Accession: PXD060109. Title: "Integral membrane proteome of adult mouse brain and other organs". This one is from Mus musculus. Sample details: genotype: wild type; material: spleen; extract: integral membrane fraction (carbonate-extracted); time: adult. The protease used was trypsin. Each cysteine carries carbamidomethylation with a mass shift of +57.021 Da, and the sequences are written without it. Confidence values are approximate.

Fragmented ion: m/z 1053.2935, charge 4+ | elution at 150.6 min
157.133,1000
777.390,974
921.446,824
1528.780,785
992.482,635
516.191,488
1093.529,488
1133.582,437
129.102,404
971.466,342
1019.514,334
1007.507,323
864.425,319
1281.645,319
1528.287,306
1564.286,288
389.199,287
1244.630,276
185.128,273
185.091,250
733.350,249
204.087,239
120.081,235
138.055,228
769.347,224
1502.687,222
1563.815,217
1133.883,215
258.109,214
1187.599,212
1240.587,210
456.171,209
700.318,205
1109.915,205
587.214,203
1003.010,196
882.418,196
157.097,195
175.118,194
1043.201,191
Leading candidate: ALPSSEDLASLAPDLDKITESLSLLKDFFTAGSPGETAFR, probable
Modifications: none
Elemental formula: C188H297N45O64
Theoretical neutral mass: 4209.1369 Da
Mass error: +1.9 ppm
Intensity explained: 64%
Observed mass: 4209.145 Da
Order not fixed by the main ion series: A1-L2, P3-D7, L8-S10, P13-I18, T19-K26, D27-F28, P34-F39
Fragment matches:
| m/z | ion |
|---|---|
| 157.133 | a2 |
| 777.390 | y7 |
| 921.446 | y9 |
| 1528.780 | y28^2+ M+1 |
| 992.482 | y10 |
| 516.191 | PSSED internal |
| 1093.529 | y11 |
| 971.466 | b10 |
| 864.425 | y8 |
| 1528.287 | y28^2+ |
| 389.199 | y7^2+ |
| 185.128 | b2 |
| 185.091 | PS internal |
| 120.081 | F immonium |
| 1502.687 | y14 |
| 1563.815 | y29^2+ |
| 1187.599 | y22^2+ |
| 1240.587 | y12 |
| 700.318 | b7 |
| 157.097 | PS-28 internal |
| 175.118 | y1 |